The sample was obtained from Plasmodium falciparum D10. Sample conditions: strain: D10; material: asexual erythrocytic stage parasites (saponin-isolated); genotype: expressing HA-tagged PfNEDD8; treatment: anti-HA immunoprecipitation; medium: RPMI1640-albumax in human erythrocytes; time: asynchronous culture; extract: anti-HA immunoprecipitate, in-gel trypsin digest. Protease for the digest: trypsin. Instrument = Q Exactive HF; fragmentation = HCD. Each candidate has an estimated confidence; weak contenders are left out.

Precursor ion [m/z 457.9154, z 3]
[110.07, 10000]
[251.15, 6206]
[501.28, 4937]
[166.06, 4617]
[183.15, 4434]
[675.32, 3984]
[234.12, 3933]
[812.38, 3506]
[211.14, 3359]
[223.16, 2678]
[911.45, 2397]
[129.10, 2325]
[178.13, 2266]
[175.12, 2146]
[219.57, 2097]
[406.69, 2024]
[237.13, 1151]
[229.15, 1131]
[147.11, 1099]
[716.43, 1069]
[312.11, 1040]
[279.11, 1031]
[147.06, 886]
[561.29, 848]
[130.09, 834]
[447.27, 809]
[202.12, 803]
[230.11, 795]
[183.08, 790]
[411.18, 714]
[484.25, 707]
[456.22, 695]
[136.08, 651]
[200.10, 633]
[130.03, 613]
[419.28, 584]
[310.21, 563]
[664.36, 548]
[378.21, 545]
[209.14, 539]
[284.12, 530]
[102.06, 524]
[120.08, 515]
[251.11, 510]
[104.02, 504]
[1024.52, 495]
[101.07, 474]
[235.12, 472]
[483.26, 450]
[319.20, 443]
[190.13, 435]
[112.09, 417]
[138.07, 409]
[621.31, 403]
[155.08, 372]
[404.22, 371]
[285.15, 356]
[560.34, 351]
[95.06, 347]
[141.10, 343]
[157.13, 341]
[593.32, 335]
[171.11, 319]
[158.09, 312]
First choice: LHPIVHC(+71.04)PTQR
Estimated confidence: 0.90
Intensity explained: 64%; Bonds covered: 7 of 10; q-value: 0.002; Protein match: 60S ribosomal protein L13 (PF3D7_0814000, Q8IAX6); Protein positions: 53-63
Explained peaks: imm Q (101.07), imm H (110.07), imm R-NH3 (112.09), y1-NH3 (158.09), y1 (175.12), PI-CO internal (183.15), TQ-CO internal (202.12), VH-CO internal (209.14), PI internal (211.14), a2 (223.16), TQ internal (230.11), HP internal (235.12), VH internal (237.13), b2 (251.15), HC(+71.04)-CO internal (284.12), PIV internal (310.21), HC(+71.04) internal (312.11), y3 (404.22), y6++ (406.69), VHC(+71.04) internal (411.18), HPIV internal (447.27), y7++ (456.22), y4-H2O (483.26), y4-NH3 (484.25), y4 (501.28), y9++ (561.29), y10-NH3++ (621.31), y5 (675.32), y6 (812.38), y7 (911.45)